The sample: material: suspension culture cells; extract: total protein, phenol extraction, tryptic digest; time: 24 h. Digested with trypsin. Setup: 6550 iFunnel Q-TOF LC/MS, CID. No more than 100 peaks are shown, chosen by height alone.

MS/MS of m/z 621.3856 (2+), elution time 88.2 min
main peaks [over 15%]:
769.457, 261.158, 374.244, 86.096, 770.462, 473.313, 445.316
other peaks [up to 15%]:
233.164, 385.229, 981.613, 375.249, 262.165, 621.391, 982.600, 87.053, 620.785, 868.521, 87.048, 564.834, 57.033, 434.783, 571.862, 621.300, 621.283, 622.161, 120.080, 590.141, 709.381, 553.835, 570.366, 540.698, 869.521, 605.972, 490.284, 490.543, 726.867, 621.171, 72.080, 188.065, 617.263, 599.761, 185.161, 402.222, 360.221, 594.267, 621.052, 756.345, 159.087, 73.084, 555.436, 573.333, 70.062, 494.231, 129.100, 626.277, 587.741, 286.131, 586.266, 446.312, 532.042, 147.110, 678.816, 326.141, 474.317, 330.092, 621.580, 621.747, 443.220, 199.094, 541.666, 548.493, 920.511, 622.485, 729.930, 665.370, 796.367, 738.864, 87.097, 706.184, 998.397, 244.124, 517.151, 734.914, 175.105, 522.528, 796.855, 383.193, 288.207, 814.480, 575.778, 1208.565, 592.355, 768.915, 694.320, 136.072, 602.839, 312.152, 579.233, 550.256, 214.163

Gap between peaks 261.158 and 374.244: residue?
Between the peaks lies a gap of 113.086, matching leucine or isoleucine (L/I), for which the residue mass is 113.084.

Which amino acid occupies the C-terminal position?
That is arginine (R).

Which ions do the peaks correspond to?
imm. P (70.062); imm. V (72.080); imm. L/I (86.096); imm. F (120.080); a2 (233.164); b2 (261.158); y2 (288.207); b3 (374.244); b3 iso1 (375.249); int. PVAD (383.193); y7^2 (385.229); a4 (445.316); b4 (473.313); b4 iso1 (474.317); y10^2 (564.834); b5 (570.366); y5 (573.333); y7 (769.457); y7 iso1 (770.462); y8 (868.521); y8 iso1 (869.521); y9 (981.613)

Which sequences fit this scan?
IFLVPVADVIR - 0.99